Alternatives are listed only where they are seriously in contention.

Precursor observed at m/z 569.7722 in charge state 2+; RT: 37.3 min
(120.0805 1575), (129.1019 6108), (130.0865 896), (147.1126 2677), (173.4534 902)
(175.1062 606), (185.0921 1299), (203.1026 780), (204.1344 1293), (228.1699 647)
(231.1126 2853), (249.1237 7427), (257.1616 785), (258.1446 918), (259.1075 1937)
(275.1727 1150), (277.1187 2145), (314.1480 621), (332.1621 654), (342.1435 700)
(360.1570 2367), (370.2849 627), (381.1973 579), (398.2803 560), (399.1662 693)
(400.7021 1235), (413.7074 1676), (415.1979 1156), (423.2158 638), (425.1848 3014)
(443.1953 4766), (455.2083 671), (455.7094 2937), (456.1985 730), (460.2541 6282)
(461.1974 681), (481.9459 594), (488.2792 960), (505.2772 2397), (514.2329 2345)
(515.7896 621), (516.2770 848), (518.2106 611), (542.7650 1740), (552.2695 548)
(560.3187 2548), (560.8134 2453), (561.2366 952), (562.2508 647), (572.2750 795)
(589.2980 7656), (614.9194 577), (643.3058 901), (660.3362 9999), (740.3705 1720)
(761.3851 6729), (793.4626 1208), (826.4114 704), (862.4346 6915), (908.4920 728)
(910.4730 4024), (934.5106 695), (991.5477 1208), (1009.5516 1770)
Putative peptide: EFTTAEGQQK (0.99)
Modifications: none
Monoisotopic mass: 1137.5302 Da
Share of listed intensity explained: 55%
Source protein: ATP-dependent 6-phosphofructokinase (pfkA, C0D2T2)
Protein positions: 79-88
Organism: [Clostridium] asparagiforme
Interpreted peaks:
(120.0805 1575) (imm(F)), (129.1019 6108) (y1-H2O), (130.0865 896) (y1-NH3), (147.1126 2677) (y1), (173.4534 902) (?)
(175.1062 606) (?), (185.0921 1299) (int(TT-H2O)), (203.1026 780) (int(TT)), (204.1344 1293) (?), (228.1699 647) (?)
(231.1126 2853) (?), (249.1237 7427) (a2), (257.1616 785) (y2-H2O), (258.1446 918) (y2-NH3), (259.1075 1937) (b2-H2O)
(275.1727 1150) (y2), (277.1187 2145) (b2), (314.1480 621) (int(GQQ)), (332.1621 654) (?), (342.1435 700) (?)
(360.1570 2367) (b3-H2O), (370.2849 627) (?), (381.1973 579) (y7²⁺), (398.2803 560) (?), (399.1662 693) (?)
(400.7021 1235) (?), (413.7074 1676) (?), (415.1979 1156) (?), (423.2158 638) (?), (425.1848 3014) (?)
(443.1953 4766) (?), (455.2083 671) (?), (455.7094 2937) (?), (456.1985 730) (?), (460.2541 6282) (y4)
(461.1974 681) (?), (481.9459 594) (?), (488.2792 960) (?), (505.2772 2397) (?), (514.2329 2345) (?)
(515.7896 621) (?), (516.2770 848) (?), (518.2106 611) (?), (542.7650 1740) (?), (552.2695 548) (?)
(560.3187 2548) (?), (560.8134 2453) (?), (561.2366 952) (?), (562.2508 647) (?), (572.2750 795) (y5-NH3)
(589.2980 7656) (y5), (614.9194 577) (?), (643.3058 901) (y6-NH3), (660.3362 9999) (y6), (740.3705 1720) (?)
(761.3851 6729) (y7), (793.4626 1208) (?), (826.4114 704) (?), (862.4346 6915) (y8), (908.4920 728) (?)
(910.4730 4024) (?), (934.5106 695) (?), (991.5477 1208) (?), (1009.5516 1770) (?)

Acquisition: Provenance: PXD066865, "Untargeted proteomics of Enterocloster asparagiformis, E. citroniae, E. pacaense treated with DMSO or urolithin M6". Sample details: material: cell lysate; treatment: vehicle (DMSO); time: 4 h. Proteolysis was carried out with trypsin. The instrument used was Orbitrap Fusion.